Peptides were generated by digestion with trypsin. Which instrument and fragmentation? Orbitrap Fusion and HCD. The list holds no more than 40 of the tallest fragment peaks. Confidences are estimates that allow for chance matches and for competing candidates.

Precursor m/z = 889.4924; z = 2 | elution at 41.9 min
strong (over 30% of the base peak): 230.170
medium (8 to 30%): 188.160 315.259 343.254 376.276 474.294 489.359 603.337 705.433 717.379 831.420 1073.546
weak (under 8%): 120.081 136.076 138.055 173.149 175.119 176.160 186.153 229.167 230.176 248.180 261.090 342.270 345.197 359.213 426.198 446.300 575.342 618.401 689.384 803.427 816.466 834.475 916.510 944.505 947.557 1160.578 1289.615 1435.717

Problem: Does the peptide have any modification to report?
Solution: Affirmative: a TMT 6/10/11-plex tag on the N-terminus and a TMT 6/10/11-plex tag on K11.

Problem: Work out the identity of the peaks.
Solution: {"230.170": "whole tag", "261.090": "internal ME", "315.259": "a1", "343.254": "b1", "376.276": "y1", "446.300": "a2", "474.294": "b2", "489.359": "y2", "575.342": "a3", "603.337": "b3", "618.401": "y3", "689.384": "a4", "705.433": "y4", "717.379": "b4", "803.427": "a5", "816.466": "y5-H2O", "831.420": "b5", "834.475": "y5", "916.510": "a6", "944.505": "b6", "947.557": "y6", "1073.546": "b7", "1160.578": "b8", "1289.615": "b9", "1435.717": "y10"}

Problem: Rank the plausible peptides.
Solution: {"(tmt)-IMENNLESELK(tmt)": 0.99}

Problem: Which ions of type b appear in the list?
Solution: b1, b2, b3, b4, b5, b6, b7, b8 and b9.

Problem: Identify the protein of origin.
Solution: Dedicator of cytokinesis 7 (Dock7, A0A8I6ACL2), residues 761 to 771 (not unique: other genes encoding it, 1).